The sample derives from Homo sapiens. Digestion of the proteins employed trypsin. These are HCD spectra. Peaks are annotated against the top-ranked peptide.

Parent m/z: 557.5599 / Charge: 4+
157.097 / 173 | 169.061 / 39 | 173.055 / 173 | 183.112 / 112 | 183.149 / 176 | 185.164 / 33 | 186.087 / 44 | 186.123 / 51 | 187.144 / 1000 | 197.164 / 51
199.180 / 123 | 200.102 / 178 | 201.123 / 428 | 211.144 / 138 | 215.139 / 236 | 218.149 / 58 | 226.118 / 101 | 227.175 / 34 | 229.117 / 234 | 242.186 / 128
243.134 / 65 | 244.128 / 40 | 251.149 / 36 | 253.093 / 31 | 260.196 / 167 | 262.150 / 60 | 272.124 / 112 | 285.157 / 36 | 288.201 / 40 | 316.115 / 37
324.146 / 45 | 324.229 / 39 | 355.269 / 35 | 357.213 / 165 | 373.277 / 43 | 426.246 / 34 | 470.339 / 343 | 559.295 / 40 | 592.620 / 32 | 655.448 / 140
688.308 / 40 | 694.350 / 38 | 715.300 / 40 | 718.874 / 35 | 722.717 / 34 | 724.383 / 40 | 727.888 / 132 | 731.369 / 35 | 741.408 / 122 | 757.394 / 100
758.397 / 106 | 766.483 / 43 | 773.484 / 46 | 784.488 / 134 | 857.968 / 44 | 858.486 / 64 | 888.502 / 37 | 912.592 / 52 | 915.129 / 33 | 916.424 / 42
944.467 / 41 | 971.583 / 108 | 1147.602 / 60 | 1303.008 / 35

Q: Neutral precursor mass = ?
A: 2226.210 Da, which is the difference m/z − 1.00728 multiplied by 4.

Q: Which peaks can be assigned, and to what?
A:
y2 +LK: 260.196
y3 +L: 373.277
y3^2+: 187.144
y4 +P: 470.339
y6 +GK: 655.448
y7 +E: 784.488
y8 +K: 912.592
y15^2+: 857.968
b1 +[+43.0058]-L: 157.097
b2 +D: 272.124
b6: 741.408
y2-H2O: 242.186
y3-H2O: 355.269
y7-H2O: 766.483
b6-NH3: 724.383
a2: 244.128
a3: 357.213
PL-CO internal: 183.149
GK internal: 186.123
LL-CO internal: 199.180
DI-CO internal: 201.123
PL internal: 211.144
LL internal: 227.175
DI internal: 229.117
PLL internal: 324.229

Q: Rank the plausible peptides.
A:
1. [+43.0058]-LDIKLDSEDKDKEGKPLLK (99%)

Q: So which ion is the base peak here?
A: The peak at m/z 187.144 is assigned to y3^2+, which represents the last 3 residues (LLK), charge 2+.